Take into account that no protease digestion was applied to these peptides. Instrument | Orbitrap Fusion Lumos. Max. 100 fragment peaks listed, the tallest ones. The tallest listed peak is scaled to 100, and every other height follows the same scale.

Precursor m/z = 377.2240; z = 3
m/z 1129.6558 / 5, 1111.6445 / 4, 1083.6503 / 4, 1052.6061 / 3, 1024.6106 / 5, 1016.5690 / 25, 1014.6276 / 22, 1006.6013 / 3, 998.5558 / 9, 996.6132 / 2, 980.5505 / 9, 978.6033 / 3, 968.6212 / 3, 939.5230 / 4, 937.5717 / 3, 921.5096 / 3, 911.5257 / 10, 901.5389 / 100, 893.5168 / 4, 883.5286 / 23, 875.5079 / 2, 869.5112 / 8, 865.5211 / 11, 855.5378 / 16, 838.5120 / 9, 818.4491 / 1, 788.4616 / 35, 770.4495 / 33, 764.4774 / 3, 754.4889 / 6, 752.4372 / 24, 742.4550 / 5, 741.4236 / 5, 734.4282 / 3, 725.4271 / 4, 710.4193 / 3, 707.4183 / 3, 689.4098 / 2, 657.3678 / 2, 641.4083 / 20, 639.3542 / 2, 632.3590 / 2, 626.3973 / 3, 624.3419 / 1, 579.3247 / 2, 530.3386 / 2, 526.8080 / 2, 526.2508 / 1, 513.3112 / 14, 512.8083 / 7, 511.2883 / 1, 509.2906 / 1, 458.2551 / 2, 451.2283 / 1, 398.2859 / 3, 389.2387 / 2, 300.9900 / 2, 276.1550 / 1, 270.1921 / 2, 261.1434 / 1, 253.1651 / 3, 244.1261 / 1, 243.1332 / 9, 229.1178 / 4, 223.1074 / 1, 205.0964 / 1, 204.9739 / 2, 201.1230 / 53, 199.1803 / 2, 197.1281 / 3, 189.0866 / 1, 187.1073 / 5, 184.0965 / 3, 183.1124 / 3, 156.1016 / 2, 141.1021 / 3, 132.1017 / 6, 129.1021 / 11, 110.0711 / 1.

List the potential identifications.
DLLRKDKEL (99%)

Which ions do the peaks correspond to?
901.54 y7, 201.12 a2, 788.46 y6, 770.45 y6-H2O, 883.53 y7-H2O, 1014.63 y8, 513.31 internal LRKD, 980.55 b8-H2O, 998.56 b8, 243.13 y2-H2O, 869.51 b7, 132.10 y1, 1129.66 prec, 741.42 b6, 229.12 b2, 626.40 b5, 398.29 internal LRK, 996.61 y8-H2O, 632.36 y5, 270.19 internal LR, 389.24 y3, 261.14 y2, 244.13 y4-NH3++

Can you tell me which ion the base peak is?
m/z 901.5389 is due to y7, that is, the last 7 residues (LRKDKEL), charge 1+.

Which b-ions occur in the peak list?
b2, b5, b6, b7 and b8.

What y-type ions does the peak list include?
y1, y2, y3, y5, y6, y7 and y8.